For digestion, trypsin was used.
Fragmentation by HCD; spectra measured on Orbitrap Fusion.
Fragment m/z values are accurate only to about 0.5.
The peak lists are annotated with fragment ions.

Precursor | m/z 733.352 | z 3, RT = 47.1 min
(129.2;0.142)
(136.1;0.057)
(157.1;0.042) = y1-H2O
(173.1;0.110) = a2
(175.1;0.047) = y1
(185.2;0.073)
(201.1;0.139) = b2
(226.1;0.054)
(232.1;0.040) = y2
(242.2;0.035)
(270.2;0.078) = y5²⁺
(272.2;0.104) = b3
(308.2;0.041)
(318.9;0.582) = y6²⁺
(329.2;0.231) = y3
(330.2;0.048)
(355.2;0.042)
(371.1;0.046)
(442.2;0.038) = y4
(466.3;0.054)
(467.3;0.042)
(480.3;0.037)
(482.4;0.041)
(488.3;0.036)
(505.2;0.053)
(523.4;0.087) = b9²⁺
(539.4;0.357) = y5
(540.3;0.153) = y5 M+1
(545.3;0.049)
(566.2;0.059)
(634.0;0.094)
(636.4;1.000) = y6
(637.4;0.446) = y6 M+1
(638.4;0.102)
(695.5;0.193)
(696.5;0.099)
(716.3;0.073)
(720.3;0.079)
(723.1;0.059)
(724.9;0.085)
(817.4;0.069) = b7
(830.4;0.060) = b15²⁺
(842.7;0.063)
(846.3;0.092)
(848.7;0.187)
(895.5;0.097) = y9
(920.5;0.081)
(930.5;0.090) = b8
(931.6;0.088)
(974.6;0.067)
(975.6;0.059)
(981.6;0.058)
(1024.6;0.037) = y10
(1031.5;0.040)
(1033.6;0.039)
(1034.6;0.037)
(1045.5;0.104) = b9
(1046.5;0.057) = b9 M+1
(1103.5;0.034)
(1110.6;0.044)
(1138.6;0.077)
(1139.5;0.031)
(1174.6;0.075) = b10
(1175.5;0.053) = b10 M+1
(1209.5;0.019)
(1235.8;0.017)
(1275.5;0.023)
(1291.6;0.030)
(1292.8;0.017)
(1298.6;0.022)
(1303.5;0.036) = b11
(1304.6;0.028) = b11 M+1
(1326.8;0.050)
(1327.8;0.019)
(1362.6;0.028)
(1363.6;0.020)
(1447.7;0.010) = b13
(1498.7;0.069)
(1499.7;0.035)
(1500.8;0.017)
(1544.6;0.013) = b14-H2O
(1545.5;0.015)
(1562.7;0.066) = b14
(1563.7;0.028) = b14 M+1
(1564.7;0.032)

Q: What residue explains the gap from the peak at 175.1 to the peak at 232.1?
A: Delta = 57.0; match: glycine (G) (residue mass 57.0).

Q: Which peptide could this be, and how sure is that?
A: AEALM(+15.99)RELDEEGSDPPLPGR (secure)

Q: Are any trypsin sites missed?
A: 1 found, after R6.

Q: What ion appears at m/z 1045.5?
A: The ion b9 gives the peak at m/z 1045.5; it corresponds to the first 9 residues (AEALMRELD), charge 1+.

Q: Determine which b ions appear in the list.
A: b2, b3, b7, b8, b9, b10, b11, b13, b14 and b15.

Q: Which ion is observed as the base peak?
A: Ion y6 is the peak at m/z 636.4: the last 6 residues (PPLPGR), charge 1+.